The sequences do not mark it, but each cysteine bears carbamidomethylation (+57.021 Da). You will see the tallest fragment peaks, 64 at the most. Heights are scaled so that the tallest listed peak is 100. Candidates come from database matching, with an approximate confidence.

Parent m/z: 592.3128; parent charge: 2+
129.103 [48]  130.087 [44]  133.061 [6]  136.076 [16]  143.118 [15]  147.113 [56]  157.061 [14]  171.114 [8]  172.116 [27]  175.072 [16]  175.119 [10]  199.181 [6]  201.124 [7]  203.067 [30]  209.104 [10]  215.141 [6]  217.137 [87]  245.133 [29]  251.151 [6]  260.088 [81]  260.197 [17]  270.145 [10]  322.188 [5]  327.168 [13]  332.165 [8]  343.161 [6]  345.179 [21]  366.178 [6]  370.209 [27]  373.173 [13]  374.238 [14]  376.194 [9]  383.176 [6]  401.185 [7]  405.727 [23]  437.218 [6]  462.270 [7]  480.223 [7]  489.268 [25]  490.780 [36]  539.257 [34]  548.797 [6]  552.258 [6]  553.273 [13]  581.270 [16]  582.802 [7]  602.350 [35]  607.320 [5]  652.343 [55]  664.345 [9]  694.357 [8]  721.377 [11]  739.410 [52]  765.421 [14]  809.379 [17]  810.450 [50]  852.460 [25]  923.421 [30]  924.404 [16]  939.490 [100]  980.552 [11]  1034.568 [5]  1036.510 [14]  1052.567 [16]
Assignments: y1 +R (175.119), y3 +SN (376.194), y4 +Y (539.257), y5 +L (652.343), y6 +I (765.421), y7 +S (852.460), y8 +S (939.490), y9 +L (1052.567), b2 +ML (245.133), b3 +S (332.165), y9-H2O (1034.568), b4-H2O (401.185), a2 (217.137), Imm-Y (136.076)
ID: MLSSILYSNR
Chance of being right: 99%
Modifications: none; Calculated mass: 1182.6067 Da; Precursor mass error: +3.7 ppm; Matched intensity: 31%; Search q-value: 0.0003; Residues whose order the peaks leave open: S8-N9

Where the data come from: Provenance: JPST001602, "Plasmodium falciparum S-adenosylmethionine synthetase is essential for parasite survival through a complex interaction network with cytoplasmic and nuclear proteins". Sample conditions: organism: Plasmodium falciparum; strain: NF54; extract: streptavidin pull-down of biotinylated proteins; method: nanoLC-MS/MS Orbitrap Exploris 480 DDA positive mode. Protease used: trypsin. The method of fragmentation was HCD.